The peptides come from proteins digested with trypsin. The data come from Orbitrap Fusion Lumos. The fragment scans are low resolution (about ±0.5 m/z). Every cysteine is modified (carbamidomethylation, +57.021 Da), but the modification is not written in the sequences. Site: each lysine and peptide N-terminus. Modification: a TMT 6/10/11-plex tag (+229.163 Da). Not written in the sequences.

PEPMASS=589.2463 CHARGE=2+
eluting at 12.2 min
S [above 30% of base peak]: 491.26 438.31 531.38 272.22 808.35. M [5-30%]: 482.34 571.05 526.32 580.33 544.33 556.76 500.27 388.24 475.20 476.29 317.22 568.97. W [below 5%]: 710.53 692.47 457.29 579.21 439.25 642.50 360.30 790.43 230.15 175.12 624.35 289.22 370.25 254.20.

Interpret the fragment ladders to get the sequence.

Neutral precursor mass: 1176.478 Da, from m/z 589.2463 at charge 2+.

The y series goes from the C-terminus, and its starting value is water plus a proton (19.018):
y1 175.12: +156.10 = R
y2 272.22: +97.10 = P
y 439.25: +167.03 = residues left unassigned
y 790.43: +351.18 = residues left unassigned
Last y -> MH+ (whole peptide): 387.06 = a gap, perhaps A + S, or G + T, after taking off the terminal +229.16

b ladder from the N-terminus, baseline proton = 1.007:
b1 317.22: +316.21 = S with the terminal +229.16
b2 388.24: +71.02 = A
b3 475.20: +86.96 = S
b 642.50: +167.30 = residues left unassigned

Across the two ladders, b 642.50 to the complement of y 439.25: 96.74 = P

These singly charged ions give only part of the sequence: SAS<167.30>P<167.03>PR.

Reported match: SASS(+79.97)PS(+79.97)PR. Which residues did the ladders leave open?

- S(+79.97): calculated 166.998, observed 167.30
- S(+79.97): calculated 166.998, observed 167.03
The peptide's calculated mass is 1176.478 Da.

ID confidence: fairly confident
Peak assignments:
175.12  y1
254.20  y2-H2O
272.22  y2
289.22  a1
317.22  b1
360.30  a2
370.25  b2-H2O
388.24  b2
438.31  y4-H3PO4
439.25  y3
457.29  b3-H2O
475.20  b3
544.33  b4-H3PO4
580.33  parent-H2O^2+
624.35  b4-H2O
642.50  b4
692.47  y6-H3PO4
790.43  y6
808.35  b6-H3PO4